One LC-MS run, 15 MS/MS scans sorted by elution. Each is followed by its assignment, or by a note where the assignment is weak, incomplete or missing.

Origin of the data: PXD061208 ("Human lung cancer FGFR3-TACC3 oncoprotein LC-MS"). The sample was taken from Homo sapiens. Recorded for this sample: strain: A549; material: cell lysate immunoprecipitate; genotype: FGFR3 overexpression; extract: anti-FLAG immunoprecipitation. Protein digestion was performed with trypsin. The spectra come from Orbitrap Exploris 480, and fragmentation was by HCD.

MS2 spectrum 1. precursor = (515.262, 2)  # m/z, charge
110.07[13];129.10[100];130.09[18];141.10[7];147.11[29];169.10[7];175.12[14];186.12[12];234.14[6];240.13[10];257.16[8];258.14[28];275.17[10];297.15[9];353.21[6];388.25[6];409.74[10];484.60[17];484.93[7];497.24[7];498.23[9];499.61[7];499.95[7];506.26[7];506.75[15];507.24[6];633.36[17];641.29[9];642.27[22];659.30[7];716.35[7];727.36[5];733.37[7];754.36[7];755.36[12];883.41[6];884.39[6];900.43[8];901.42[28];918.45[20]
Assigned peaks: 147.11 = y1 +K; 275.17 = y2 +Q; 388.25 = y3 +I; 733.37 = y6 +SEE; 901.42 = y8 +GQ(-nh3); 186.12 = b2 +KG; 297.15 = b3 +Q(-nh3); 642.27 = b6 +SEE; 755.36 = b7 +I; 883.41 = b8 +Q; 129.10 = y1-H2O; 130.09 = y1-NH3; 257.16 = y2-H2O; 258.14 = y2-NH3; 716.35 = y6-NH3; 884.39 = y8-NH3; 169.10 = b2-NH3; 727.36 = a7; 506.26 = parent-H2O++; 506.75 = parent-NH3++
Proposed peptide: KGQ(-nh3)SEEIQK (likely, 70%)

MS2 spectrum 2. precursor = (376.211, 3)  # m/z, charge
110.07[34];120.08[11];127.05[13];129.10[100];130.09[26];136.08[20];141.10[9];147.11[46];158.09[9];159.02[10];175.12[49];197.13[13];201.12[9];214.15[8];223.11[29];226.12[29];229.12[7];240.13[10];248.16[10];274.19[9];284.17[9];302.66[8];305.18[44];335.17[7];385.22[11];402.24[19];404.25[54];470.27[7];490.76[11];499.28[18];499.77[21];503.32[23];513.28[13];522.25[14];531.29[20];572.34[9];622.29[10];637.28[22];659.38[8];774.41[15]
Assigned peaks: 175.12 = y1 +R; 274.19 = y2 +V; 402.24 = y3 +Q; 531.29 = y4 +E; 659.38 = y5 +K; 774.41 = y6 +D; 499.77 = y8++ +Q(-nh3)L; 240.13 = b2 +KQ(-nh3); 158.09 = y1-NH3; 385.22 = y3-NH3; 513.28 = y4-H2O; 490.76 = y8-H2O++; 223.11 = b2-NH3
Proposed peptide: KQ(-nh3)LDKEQVR (likely, 75%)

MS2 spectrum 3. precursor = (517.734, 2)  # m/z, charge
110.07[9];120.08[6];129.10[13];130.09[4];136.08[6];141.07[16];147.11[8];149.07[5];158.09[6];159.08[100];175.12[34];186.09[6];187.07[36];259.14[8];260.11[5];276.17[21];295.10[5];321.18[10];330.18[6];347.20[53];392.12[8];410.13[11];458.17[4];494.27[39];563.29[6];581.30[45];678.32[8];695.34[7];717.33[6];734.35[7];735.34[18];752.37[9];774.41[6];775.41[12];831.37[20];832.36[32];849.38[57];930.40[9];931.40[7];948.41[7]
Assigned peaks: -
Proposed peptide: unidentified

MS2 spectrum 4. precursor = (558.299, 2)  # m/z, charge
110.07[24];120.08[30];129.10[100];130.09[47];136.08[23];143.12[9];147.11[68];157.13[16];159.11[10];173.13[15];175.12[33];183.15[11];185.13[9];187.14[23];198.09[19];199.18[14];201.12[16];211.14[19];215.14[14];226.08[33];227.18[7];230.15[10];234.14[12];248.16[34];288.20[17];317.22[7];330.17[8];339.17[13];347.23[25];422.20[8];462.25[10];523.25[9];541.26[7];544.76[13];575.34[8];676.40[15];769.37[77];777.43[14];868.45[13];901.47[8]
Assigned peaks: 147.11 = y1 +K; 248.16 = y2 +T; 347.23 = y3 +V; 462.25 = y4 +D; 575.34 = y5 +L; 777.43 = y7 +TT; 226.08 = b2 +QD(-h2o); 339.17 = b3 +L; 541.26 = b5 +TT; 769.37 = b7 +LD; 868.45 = b8 +V; 129.10 = y1-H2O; 130.09 = y1-NH3; 230.15 = y2-H2O; 422.20 = b4-H2O; 523.25 = b5-H2O; 198.09 = a2; 173.13 = internal VT-CO; 187.14 = internal LT-CO; 201.12 = internal VT; 215.14 = internal LT; 330.17 = internal TLD
Proposed peptide: QD(-h2o)LTTLDVTK (probable, 85%)

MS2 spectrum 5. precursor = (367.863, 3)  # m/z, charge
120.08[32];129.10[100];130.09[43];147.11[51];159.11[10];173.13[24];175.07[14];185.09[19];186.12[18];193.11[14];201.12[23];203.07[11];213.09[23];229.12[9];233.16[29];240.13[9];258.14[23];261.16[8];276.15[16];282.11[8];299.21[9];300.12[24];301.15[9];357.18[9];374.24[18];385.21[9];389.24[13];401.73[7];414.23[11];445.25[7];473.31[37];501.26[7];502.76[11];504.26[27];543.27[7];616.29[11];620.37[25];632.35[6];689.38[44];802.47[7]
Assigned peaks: 147.11 = y1 +K; 276.15 = y2 +E; 389.24 = y3 +I; 504.26 = y4 +D; 689.38 = y6 +GK; 802.47 = y7 +I; 401.73 = y7++; 445.25 = y8++ +S; 502.76 = y9++ +D; 213.09 = b2 +PD; 300.12 = b3 +S; 357.18 = b7++; 129.10 = y1-H2O; 130.09 = y1-NH3; 258.14 = y2-H2O; 282.11 = b3-H2O; 185.09 = a2; 173.13 = internal SI-CO; 175.07 = internal DS-CO; 186.12 = internal GK; 201.12 = internal SI; 203.07 = internal DS; 229.12 = internal DI; 299.21 = internal IGK; 414.23 = internal IGKD
Proposed peptide: PDSIGKDIEK (confident, 99%)

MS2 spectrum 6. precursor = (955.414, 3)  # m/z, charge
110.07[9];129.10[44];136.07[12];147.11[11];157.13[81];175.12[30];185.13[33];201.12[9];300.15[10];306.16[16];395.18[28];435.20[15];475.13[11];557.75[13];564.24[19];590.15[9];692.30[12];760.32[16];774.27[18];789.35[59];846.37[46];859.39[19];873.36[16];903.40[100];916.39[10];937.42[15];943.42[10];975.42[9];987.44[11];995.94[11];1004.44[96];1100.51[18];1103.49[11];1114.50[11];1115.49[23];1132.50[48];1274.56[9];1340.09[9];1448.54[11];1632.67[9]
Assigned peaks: 175.12 = y1 +R; 306.16 = y2 +M; 435.20 = y3 +E; 564.24 = y4 +E; 692.30 = y6 +GA; 789.35 = y7 +P; 395.18 = y7++; 846.37 = y8 +G; 903.40 = y9 +G; 1004.44 = y10 +T; 1132.50 = y11 +Q; 995.94 = y19++; 185.13 = b2 +AL; 300.15 = b3 +D; 1100.51 = b10; 1274.56 = b11 +C[+71.0371]; 1632.67 = b15; 1114.50 = y11-H2O; 557.75 = y11-H2O++; 157.13 = a2; 475.13 = internal DDDE
Proposed peptide: ALDDDEDVKVC[+71.0371]AGDDVQTGGPGAEEMR isolated at M+1 (probable, 90%)

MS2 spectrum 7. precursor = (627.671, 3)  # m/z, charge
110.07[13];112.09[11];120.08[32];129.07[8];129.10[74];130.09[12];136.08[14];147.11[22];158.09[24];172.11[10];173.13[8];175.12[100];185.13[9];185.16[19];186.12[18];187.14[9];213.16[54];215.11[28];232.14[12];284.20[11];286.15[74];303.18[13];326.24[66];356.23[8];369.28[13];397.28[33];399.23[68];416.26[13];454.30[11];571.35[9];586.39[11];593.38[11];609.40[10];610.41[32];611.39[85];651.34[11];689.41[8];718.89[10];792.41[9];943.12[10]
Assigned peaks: 147.11 = y1 +K; 689.41 = y7; 186.12 = b2 +GK; 129.10 = y1-H2O; 130.09 = y1-NH3; 120.08 = Imm-F
Proposed peptide: GKITEEEFEKGLLTTGK isolated at M+1 (possible, 60%)

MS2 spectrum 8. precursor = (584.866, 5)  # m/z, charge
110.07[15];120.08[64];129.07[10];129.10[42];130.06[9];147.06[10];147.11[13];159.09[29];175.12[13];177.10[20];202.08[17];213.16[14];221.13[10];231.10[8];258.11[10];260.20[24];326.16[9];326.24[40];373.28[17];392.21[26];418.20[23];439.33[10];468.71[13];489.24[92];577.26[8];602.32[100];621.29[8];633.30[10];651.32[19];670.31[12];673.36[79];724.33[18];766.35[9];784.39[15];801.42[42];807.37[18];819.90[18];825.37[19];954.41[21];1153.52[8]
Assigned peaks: 147.11 = y1 +K; 651.32 = y5; 326.16 = y5++; 766.35 = y6 +N[+0.9840]; 670.31 = y11++; 819.90 = y14++ +SVL; 202.08 = b2 +SN; 129.10 = y1-H2O; 258.11 = internal EAG; 110.07 = Imm-H; 120.08 = Imm-F; 159.09 = Imm-W
Proposed peptide: SNWEAGNTFTC[+71.0371]SVLHEGLHN[+0.9840]HHTEK (probable, 90%)

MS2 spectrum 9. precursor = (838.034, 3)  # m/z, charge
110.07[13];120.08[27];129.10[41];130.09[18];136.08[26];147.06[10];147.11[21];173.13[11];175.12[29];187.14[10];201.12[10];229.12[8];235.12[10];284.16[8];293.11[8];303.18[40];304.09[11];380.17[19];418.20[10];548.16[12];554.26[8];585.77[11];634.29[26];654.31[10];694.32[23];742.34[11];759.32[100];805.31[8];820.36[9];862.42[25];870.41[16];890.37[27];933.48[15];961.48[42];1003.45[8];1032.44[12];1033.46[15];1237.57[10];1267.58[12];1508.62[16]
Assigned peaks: 175.12 = y1 +R; 303.18 = y2 +Q; 418.20 = y3 +D; 759.32 = y6 +PED; 380.17 = y6++; 890.37 = y7 +M; 1003.45 = y8 +L; 694.32 = b6; 862.42 = b8 +PA; 961.48 = b9 +V; 201.12 = internal DL-CO; 229.12 = internal DL; 304.09 = internal C[+71.0371]E; 136.08 = Imm-Y
Proposed peptide: GRPYGYPAVC[+71.0371]EEDLMPEDDQR isolated at M+1 (probable, 90%)

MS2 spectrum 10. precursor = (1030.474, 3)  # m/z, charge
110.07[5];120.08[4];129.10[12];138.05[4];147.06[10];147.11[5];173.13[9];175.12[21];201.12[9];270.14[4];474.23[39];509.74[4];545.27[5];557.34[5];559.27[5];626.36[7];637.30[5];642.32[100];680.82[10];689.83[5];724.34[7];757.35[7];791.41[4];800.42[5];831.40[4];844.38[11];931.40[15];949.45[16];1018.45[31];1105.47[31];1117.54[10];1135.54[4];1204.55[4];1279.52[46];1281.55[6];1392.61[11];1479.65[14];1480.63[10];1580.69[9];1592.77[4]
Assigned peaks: 175.12 = y1 +R; 474.23 = y4 +PSD; 545.27 = y5 +A; 642.32 = y6 +P; 757.35 = y7 +D; 844.38 = y8 +S; 931.40 = y9 +S; 1018.45 = y10 +S; 1105.47 = y11 +S; 1279.52 = y12 +C[+71.0371]; 1392.61 = y13 +L; 1479.65 = y14 +S; 1580.69 = y15 +T; 201.12 = b2 +VT; 557.34 = b5 +SLR; 724.34 = b6 +S[+79.9663]; 949.45 = b9 +PGA; 1135.54 = b11 +SV; 270.14 = b3-H2O; 626.36 = b6-H3PO4; 509.74 = b10-H2O++; 1117.54 = b11-H2O; 559.27 = b11-H2O++; 1204.55 = b12-H2O; 689.83 = b14-H2O++; 1592.77 = b16-H2O; 800.42 = b17-H3PO4++; 173.13 = a2
Proposed peptide: VTSLRS[+79.9663]PGASVSSSLTSLC[+71.0371]SSSSDPAPSDR (likely, 80%); alternatively VTS[+79.9663]LRSPGASVSSSLTSLC[+71.0371]SSSSDPAPSDR (unlikely, 10%)
Same sequence; the site is what is uncertain.

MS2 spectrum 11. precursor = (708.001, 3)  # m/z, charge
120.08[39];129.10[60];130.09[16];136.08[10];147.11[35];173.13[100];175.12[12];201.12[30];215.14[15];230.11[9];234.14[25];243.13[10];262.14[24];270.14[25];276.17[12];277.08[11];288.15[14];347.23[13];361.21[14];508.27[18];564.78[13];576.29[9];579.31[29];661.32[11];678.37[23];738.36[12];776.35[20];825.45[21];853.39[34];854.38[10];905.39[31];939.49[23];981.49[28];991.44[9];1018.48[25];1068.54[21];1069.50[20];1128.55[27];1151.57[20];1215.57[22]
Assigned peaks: 175.12 = y1 +R; 661.32 = y5; 776.35 = y6 +D; 905.39 = y7 +E; 1018.48 = y8 +L; 230.11 = b2 +TQ; 991.44 = b8
Proposed peptide: TQLEW(diox)TEAILEDEQTQR (unlikely, 35%)

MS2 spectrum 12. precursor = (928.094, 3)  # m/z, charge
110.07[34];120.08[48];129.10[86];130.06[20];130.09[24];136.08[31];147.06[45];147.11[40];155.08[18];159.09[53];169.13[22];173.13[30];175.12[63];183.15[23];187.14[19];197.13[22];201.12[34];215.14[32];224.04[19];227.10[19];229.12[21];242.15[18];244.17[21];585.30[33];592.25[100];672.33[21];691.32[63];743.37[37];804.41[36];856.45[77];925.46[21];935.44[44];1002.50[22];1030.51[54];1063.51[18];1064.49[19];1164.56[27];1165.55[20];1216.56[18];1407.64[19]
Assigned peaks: 175.12 = y1 +R; 592.25 = y5; 691.32 = y6 +V; 804.41 = y7 +L; 935.44 = y8 +M; 1063.51 = y9 +Q; 1164.56 = y10 +T; 1407.64 = y13 +GGE; 585.30 = b5; 672.33 = b6 +S; 743.37 = b7 +A; 856.45 = b8 +L; 1030.51 = b9 +C[+71.0371]; 1216.56 = b10 +W; 1002.50 = a9; 159.09 = Imm-W
Proposed peptide: REEAVSALC[+71.0371]WGTGGETQMLVGC[+71.0371]ADR isolated at M+1 (probable, 90%)

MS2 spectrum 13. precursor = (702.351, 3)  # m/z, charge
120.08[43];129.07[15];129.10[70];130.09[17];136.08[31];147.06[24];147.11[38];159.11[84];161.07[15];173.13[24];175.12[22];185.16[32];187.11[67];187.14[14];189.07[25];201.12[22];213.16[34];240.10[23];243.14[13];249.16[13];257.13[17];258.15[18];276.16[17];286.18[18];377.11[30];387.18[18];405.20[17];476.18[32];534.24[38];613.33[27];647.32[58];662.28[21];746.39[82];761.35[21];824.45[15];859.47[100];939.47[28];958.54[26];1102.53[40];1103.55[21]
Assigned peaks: 147.11 = y1 +K; 276.16 = y2 +E; 405.20 = y3 +E; 534.24 = y4 +E; 647.32 = y5 +I; 746.39 = y6 +V; 859.47 = y7 +I; 958.54 = y8 +V; 187.11 = b2 +SV; 286.18 = b3 +V; 662.28 = b6 +C[+71.0371]SD; 761.35 = b7 +V; 129.10 = y1-H2O; 130.09 = y1-NH3; 258.15 = y2-H2O; 387.18 = y3-H2O; 159.11 = a2; 185.16 = internal VI-CO; 213.16 = internal VI; 243.14 = internal IE; 377.11 = internal C[+71.0371]SD; 476.18 = internal VC[+71.0371]SD
Proposed peptide: SVVC[+71.0371]SDVEQQVIVIEEEK isolated at M+1 (probable, 90%)

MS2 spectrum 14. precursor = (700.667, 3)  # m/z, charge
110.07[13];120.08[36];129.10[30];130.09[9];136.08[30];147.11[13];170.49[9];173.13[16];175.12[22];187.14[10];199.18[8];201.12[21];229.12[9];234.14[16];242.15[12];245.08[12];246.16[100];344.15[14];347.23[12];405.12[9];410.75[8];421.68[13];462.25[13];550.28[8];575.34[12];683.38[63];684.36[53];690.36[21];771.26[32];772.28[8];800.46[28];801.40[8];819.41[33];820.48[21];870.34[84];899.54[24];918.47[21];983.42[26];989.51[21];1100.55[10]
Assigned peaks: 147.11 = y1 +K; 234.14 = y2 +S; 347.23 = y3 +L; 462.25 = y4 +D; 575.34 = y5 +L; 690.36 = y6 +D; 819.41 = y7 +E; 918.47 = y8 +V; 989.51 = y9 +A; 771.26 = b7; 870.34 = b8 +V; 983.42 = b9 +I; 129.10 = y1-H2O; 130.09 = y1-NH3; 801.40 = y7-H2O; 1100.55 = y10-NH3; 550.28 = y10-H2O++; 344.15 = internal VED; 110.07 = Imm-H
Proposed peptide: N[+0.9840]GEC[+71.0371]HSAVIQAVEDLDLSK (probable, 85%)

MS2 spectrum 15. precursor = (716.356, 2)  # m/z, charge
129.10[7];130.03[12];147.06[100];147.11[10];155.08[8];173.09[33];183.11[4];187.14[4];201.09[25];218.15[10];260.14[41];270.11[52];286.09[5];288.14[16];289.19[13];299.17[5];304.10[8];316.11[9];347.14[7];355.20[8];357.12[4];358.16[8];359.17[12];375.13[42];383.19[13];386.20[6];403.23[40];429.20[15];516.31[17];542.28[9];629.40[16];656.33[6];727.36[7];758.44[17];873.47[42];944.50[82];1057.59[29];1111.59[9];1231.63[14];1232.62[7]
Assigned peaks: 147.11 = y1 +K; 218.15 = y2 +A; 289.19 = y3 +A; 403.23 = y4 +N; 516.31 = y5 +I; 629.40 = y6 +L; 758.44 = y7 +E; 873.47 = y8 +D; 944.50 = y9 +A; 1057.59 = y10 +L; 1231.63 = y11 +C[+71.0371]; 201.09 = b2 +AE; 375.13 = b3 +C[+71.0371]; 129.10 = y1-H2O; 386.20 = y4-NH3; 357.12 = b3-H2O; 173.09 = a2; 347.14 = a3; 260.14 = internal C[+71.0371]L-CO; 286.09 = internal EC[+71.0371]-H2O; 288.14 = internal C[+71.0371]L; 299.17 = internal INA; 304.10 = internal EC[+71.0371]; 316.11 = internal ADE; 358.16 = internal DEL; 359.17 = internal C[+71.0371]LA; 429.20 = internal LADE
Proposed peptide: AEC[+71.0371]LADELINAAK (probable, 90%)